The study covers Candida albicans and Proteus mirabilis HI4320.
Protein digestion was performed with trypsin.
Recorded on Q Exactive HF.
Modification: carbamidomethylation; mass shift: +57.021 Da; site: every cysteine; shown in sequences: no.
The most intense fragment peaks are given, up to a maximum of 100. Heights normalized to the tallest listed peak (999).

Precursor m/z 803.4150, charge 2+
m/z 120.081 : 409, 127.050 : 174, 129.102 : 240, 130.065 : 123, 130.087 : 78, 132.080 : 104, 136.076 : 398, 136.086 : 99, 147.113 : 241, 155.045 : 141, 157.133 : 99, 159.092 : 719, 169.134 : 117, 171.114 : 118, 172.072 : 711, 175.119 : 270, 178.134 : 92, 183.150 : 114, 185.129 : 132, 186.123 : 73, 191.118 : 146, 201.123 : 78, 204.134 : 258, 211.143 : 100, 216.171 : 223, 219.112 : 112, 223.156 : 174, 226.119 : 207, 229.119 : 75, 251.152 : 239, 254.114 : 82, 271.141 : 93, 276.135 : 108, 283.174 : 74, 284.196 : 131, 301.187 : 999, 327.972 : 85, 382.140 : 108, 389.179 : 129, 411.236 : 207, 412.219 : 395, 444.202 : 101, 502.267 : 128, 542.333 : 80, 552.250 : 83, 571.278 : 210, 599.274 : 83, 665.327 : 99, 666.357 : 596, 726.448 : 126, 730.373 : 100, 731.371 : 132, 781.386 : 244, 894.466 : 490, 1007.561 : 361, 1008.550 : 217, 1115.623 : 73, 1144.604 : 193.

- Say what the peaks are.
  175.119 is y(1), 666.357 is y(6), 781.386 is y(7), 894.466 is y(8), 1007.561 is y(9), 1144.604 is y(10), 219.112 is b(2), 276.135 is b(3), 599.274 is b(5), 444.202 is b(4)-H2O, 191.118 is a(2), 571.278 is a(5), 120.081 is imm. F, 136.076 is imm. Y, 159.092 is imm. W

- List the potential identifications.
  - AFGWHLLDSGAIYR, probability 0.99